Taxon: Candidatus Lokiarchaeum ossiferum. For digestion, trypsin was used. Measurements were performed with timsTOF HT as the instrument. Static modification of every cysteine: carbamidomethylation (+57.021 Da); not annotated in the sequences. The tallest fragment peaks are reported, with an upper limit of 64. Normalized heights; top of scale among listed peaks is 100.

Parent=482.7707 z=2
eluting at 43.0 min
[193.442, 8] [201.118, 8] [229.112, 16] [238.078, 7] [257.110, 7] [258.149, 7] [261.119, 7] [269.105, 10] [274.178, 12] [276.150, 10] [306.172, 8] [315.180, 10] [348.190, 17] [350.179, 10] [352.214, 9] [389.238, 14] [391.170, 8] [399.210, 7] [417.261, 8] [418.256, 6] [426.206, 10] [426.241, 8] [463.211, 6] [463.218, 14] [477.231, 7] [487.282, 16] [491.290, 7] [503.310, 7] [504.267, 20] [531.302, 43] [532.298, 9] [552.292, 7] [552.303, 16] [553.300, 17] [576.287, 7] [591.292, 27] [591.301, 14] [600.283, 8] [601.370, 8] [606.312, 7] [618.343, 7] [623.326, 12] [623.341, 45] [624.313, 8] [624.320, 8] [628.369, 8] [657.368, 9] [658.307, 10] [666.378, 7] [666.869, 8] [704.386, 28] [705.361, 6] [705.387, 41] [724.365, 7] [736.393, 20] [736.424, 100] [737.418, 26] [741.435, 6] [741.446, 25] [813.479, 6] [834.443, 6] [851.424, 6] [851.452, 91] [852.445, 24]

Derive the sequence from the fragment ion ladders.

Precursor at m/z 482.7707 and 2+, hence neutral mass 963.527 Da.

y fragments, read from the C-terminus, starting with one water and one proton (19.018):
y? 389.238: +370.220 = an unresolved gap
y? 552.303: +163.065 = Y
y? 623.341: +71.038 = A
y? 736.424: +113.083 = L/I
y? 851.452: +115.028 = D
What remains between the final y ion and the whole peptide (MH+)? 113.08 = L/I

Reading, N- to C-terminus: LDLAY(370.220 Da) (unresolved stretches are given as masses). Each L may be isoleucine.

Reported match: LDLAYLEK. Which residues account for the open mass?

LEK weighs 370.222, for the gap of 370.220.
Peptide mass: 963.528 Da (calculated).

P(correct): 99%
Fragment assignments:
int(LAY) 348.190
y3 389.238
int(DLAY) 463.218
y4 552.303
y5-NH3 606.312
y5 623.341
y6 736.424
y7 851.452